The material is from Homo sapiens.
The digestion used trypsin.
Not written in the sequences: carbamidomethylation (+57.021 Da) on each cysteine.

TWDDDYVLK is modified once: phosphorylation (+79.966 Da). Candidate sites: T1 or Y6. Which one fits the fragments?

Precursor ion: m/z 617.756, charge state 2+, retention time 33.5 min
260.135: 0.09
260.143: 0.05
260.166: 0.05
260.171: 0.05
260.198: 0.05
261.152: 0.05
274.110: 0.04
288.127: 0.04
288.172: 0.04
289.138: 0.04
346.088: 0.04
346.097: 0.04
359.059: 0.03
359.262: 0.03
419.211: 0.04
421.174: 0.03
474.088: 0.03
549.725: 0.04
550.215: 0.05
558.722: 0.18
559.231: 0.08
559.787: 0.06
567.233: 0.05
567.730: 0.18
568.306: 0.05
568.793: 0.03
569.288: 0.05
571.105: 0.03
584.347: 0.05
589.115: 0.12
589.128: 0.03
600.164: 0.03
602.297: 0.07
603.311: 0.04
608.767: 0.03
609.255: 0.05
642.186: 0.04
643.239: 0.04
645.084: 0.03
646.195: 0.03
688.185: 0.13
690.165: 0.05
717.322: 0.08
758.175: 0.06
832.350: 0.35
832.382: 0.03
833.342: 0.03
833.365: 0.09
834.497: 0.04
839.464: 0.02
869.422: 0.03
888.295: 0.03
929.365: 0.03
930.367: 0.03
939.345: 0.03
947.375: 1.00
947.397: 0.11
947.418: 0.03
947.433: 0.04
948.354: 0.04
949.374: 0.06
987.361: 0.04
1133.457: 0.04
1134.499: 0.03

Putting the modification on Y6 matches y5 at 717.322, y6 at 832.350 and y7 at 947.375; putting it on T1 does not. Y6 is the modified position, so the peptide reads TWDDDY[Phospho]VLK.

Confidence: confident
Matched peaks:
- 260.20: y2
- 359.26: y3
- 602.30: y4
- 717.32: y5
- 832.35: y6
- 947.38: y7
- 1133.46: y8
- 567.23: y8(2+)
- 929.37: y7-H2O
- 558.72: y8-NH3(2+)
- 260.14: a2
- 346.09: internal-DDD
- 474.09: internal-DDY[Phospho]
- 589.12: internal-DDDY[Phospho]
- 930.37: y7-H2O isotope